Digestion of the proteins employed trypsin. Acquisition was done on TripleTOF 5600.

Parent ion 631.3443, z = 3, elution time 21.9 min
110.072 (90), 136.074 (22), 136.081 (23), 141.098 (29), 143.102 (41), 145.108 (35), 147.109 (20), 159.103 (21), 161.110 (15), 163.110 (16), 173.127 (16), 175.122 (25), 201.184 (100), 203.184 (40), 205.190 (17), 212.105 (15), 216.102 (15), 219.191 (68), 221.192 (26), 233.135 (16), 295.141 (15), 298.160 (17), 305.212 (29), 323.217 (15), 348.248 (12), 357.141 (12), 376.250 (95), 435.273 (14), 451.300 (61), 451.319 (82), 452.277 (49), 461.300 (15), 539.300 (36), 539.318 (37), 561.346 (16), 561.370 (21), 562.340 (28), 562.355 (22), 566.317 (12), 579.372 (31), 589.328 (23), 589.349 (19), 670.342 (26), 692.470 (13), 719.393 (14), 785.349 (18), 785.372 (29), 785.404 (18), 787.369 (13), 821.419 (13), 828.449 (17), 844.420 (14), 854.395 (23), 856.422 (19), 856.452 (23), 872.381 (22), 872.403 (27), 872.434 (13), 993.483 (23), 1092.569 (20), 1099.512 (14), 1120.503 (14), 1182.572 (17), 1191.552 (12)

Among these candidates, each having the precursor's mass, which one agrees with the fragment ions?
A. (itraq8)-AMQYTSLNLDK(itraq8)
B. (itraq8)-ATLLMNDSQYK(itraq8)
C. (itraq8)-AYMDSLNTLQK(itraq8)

C, (itraq8)-AYMDSLNTLQK(itraq8). Matched b and y fragment ions: 2 for A, 2 for B and 8 for C.

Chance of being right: 99%
Assignments: y1 451.319 | y2 579.372 | y3 692.470 | b1 376.250 | b2 539.318 | b3 670.342 | b4 785.372 | b5 872.403 | y2-NH3 562.355 | b5-H2O 854.395 | b8-H2O 1182.572 | a1 348.248 | a5 844.420 | imm. Y 136.074 | whole tag 305.212